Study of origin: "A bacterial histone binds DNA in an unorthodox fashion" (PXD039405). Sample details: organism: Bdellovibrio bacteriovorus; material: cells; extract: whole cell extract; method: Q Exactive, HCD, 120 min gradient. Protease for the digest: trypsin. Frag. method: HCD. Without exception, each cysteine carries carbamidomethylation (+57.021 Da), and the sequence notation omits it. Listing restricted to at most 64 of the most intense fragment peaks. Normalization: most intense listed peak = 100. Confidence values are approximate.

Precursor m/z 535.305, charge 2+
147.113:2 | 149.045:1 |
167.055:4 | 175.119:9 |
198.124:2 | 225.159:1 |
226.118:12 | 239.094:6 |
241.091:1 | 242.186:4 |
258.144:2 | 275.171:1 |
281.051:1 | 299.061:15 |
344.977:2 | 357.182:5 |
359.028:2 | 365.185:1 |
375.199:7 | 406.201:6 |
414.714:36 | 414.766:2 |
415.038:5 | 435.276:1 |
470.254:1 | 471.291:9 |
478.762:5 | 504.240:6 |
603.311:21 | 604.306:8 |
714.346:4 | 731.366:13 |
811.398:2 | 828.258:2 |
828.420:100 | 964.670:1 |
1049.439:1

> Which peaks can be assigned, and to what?
y1 = 175.119; y3 = 375.199; y4 = 504.240; y5 = 603.311; y6 = 731.366; y7 = 828.420; y7++ = 414.714; y8++ = 478.762; b2 = 242.186; y6-NH3 = 714.346; y7-NH3 = 811.398; y7-NH3++ = 406.201; y8-NH3++ = 470.254; b2-NH3 = 225.159; b5-NH3++ = 275.171; PQ-CO internal = 198.124; PQ internal = 226.118

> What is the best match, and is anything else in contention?
IKPQVEAER (99%)

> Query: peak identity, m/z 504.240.
m/z 504.240 is assigned as y4, that is, the last 4 residues (EAER), charge 1+.

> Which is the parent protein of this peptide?
Protein translocase subunit SecA (secA, Q6MR29, Bdellovibrio bacteriovorus), residues 524 to 532.